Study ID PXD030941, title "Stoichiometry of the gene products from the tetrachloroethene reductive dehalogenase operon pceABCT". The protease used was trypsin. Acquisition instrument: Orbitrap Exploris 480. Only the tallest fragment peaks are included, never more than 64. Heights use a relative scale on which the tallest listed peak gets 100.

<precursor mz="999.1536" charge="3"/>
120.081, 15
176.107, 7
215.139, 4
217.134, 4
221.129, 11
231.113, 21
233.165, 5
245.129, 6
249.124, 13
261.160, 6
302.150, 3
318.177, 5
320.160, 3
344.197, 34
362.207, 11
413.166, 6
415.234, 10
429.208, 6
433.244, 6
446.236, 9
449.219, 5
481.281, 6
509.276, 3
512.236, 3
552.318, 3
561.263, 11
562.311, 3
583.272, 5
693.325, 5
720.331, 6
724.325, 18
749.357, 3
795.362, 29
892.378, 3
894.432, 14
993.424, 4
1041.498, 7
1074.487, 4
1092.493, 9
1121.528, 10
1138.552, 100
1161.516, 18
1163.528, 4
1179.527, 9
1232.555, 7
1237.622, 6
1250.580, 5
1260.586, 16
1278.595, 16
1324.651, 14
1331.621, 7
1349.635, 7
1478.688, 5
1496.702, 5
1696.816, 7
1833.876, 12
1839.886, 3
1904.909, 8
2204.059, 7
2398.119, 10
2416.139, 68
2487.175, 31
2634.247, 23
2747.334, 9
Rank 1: FTLFAPDEAVAHGDTVSVPFVAYDQNGK
P(correct): 99%
Elemental formula: C137H199N33O43
Calculated monoisotopic mass: 2994.4400 Da
Error: -0.3 ppm
Matched intensity: 79%
Backbone bonds with an ion: 18 of 27
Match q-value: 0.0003
Observed mass: 2994.439 Da
Ion assignments:
120.081, 15 <imm F>
176.107, 7 <n/a>
215.139, 4 <int TL>
217.134, 4 <int PF-CO>
221.129, 11 <a2>
231.113, 21 <b2-H2O>
233.165, 5 <int LF-CO>
245.129, 6 <int PF>
249.124, 13 <b2>
261.160, 6 <int LF>
302.150, 3 <n/a>
318.177, 5 <y3>
320.160, 3 <n/a>
344.197, 34 <b3-H2O>
362.207, 11 <b3>
413.166, 6 <int APDE>
415.234, 10 <int PFVA>
429.208, 6 <y4-NH3>
433.244, 6 <int TLFA>
446.236, 9 <y4>
449.219, 5 <n/a>
481.281, 6 <a4>
509.276, 3 <b4>
512.236, 3 <int PDEAV>
552.318, 3 <n/a>
561.263, 11 <y5>
562.311, 3 <n/a>
583.272, 5 <int PDEAVA>
693.325, 5 <int PFVAYD>
720.331, 6 <n/a>
724.325, 18 <y6>
749.357, 3 <n/a>
795.362, 29 <y7>
892.378, 3 <n/a>
894.432, 14 <y8>
993.424, 4 <n/a>
1041.498, 7 <y9>
1074.487, 4 <n/a>
1092.493, 9 <n/a>
1121.528, 10 <y10-NH3>
1138.552, 100 <y10>
1161.516, 18 <n/a>
1163.528, 4 <n/a>
1179.527, 9 <n/a>
1232.555, 7 <n/a>
1237.622, 6 <y11>
1250.580, 5 <n/a>
1260.586, 16 <n/a>
1278.595, 16 <n/a>
1324.651, 14 <y12>
1331.621, 7 <n/a>
1349.635, 7 <n/a>
1478.688, 5 <n/a>
1496.702, 5 <n/a>
1696.816, 7 <y16>
1833.876, 12 <y17>
1839.886, 3 <b18-H2O>
1904.909, 8 <y18>
2204.059, 7 <y21>
2398.119, 10 <y23-H2O>
2416.139, 68 <y23>
2487.175, 31 <y24>
2634.247, 23 <y25>
2747.334, 9 <y26>